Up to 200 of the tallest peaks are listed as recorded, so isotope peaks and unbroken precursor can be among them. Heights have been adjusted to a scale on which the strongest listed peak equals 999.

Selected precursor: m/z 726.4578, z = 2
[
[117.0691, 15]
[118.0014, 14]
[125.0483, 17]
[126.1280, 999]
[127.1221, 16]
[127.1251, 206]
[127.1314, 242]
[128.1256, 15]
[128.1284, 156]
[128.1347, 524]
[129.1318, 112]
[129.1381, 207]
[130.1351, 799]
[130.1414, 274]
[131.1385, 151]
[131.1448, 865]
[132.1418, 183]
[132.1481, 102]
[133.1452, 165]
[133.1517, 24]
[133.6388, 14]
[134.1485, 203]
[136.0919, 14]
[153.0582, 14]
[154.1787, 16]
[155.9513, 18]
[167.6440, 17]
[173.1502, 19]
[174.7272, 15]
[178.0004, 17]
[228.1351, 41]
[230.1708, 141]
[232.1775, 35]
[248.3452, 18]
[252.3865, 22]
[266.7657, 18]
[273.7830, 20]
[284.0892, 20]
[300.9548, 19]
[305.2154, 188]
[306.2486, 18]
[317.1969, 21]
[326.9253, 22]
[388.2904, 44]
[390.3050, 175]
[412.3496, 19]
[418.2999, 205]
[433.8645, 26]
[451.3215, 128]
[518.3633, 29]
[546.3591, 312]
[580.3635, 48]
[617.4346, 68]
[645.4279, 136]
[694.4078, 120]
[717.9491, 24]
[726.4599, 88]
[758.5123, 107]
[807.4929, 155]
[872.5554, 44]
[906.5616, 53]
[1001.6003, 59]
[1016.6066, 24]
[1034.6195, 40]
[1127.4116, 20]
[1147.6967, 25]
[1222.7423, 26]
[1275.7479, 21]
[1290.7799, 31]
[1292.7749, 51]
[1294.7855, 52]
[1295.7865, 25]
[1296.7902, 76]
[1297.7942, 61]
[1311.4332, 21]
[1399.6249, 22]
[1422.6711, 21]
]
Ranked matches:
* [+304.2071]-IQVLNEK[+304.2071], probability 99%
Modified residues: a TMTpro tag on the N-terminus and a TMTpro tag on K7
Elemental formula: C53[13C]14H116N12[15N]4O18
Calculated monoisotopic mass: 1450.9005 Da
Intensity explained: 87%
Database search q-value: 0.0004
Protein's organism: Mus musculus
Neutral mass: 1450.901 Da
Order not shown by the fragments: none
Matched peaks: reporter at 126.13, reporter at 131.14, reporter at 130.14, reporter at 128.13, b(2)+ at 546.36, reporter at 130.14, reporter at 127.13, reporter at 129.14, reporter at 127.13, b(1)+ at 418.30, reporter at 134.15, tag ion at 305.22, reporter at 132.14, a(1)+ at 390.31, reporter at 133.15, reporter at 128.13, y(4)+ at 807.49, reporter at 131.14, b(3)+ at 645.43, y(1)+ at 451.32, y(3)+ at 694.41, reporter at 129.13, b(4)+ at 758.51, reporter at 132.15, precursor++ at 726.46, a(3)+ at 617.43, b(6)+ at 1001.60, y(5)+ at 906.56, y(2)+ at 580.36, b(5)+ at 872.56, int(QV) at 228.14, y(6)+ at 1034.62, a(2)+ at 518.36, precursor-NH3++ at 717.95, y(6)-H2O+ at 1016.61, reporter at 133.15, reporter at 127.12, reporter at 128.13

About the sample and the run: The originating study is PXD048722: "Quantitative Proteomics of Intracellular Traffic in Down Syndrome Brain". Origin (species): Mus musculus. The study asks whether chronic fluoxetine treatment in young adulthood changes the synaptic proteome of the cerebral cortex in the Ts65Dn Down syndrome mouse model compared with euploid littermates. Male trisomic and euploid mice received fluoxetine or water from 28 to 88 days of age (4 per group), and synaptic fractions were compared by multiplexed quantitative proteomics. Experimental condition: strain: Ts65Dn x B6C3F1 offspring; material: cerebral cortex synaptic fraction; extract: Triton-insoluble synaptic fraction. The protease used was trypsin. Instrument for these spectra: Orbitrap Fusion.